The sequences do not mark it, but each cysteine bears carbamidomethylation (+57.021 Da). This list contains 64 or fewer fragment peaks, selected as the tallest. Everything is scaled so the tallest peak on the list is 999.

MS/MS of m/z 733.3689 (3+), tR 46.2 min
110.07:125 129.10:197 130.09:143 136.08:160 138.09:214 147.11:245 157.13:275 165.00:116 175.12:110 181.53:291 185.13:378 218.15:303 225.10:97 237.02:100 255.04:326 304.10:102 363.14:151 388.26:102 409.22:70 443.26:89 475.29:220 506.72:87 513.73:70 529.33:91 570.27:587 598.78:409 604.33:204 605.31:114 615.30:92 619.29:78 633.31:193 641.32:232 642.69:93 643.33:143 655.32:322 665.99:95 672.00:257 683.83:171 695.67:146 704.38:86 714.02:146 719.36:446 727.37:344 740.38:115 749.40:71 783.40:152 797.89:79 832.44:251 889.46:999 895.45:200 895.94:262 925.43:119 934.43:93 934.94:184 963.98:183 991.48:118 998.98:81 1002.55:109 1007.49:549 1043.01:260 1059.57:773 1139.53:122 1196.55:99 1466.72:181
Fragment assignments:
  147.11 y_1+
  605.31 y_5+
  719.36 y_7+
  832.44 y_8+
  889.46 y_9+
  1002.55 y_10+
  1059.57 y_11+
  1043.01 y_20++
  695.67 y_20+++
  1139.53 b_10+
  570.27 b_10++
  1196.55 b_11+
  598.78 b_11++
  655.32 b_12++
  683.83 b_13++
  740.38 b_14++
  129.10 y_1-H2O+
  130.09 y_1-NH3+
  797.89 y_16-H2O++
  727.37 precursor-H2O+++
  136.08 imm Y
Sequences that fit:
#1 LQRTSSYSTDGLGLGGESLEK [0.90]
Modified residues: none
Elemental formula: C92H152N26O36
Matched intensity: 46%
From protein: Pleckstrin homology domain-containing family H member 1 (PLEKHH1, Q9ULM0)
Position in protein: 561-581
Protein's organism: Homo sapiens
Precursor neutral mass: 2197.085 Da

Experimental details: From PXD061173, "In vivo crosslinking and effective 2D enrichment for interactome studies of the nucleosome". The sample originates from Homo sapiens. Recorded for this sample: strain: K562; material: whole cells; treatment: in vivo crosslinking with DSBSO; dose: 2 mM DSBSO; extract: DBCO bead affinity enrichment of crosslinked peptides, size exclusion fractionation; fraction: SEC fraction 9. The proteins underwent trypsin digestion. Fragmentation: HCD; instrument: Orbitrap Eclipse.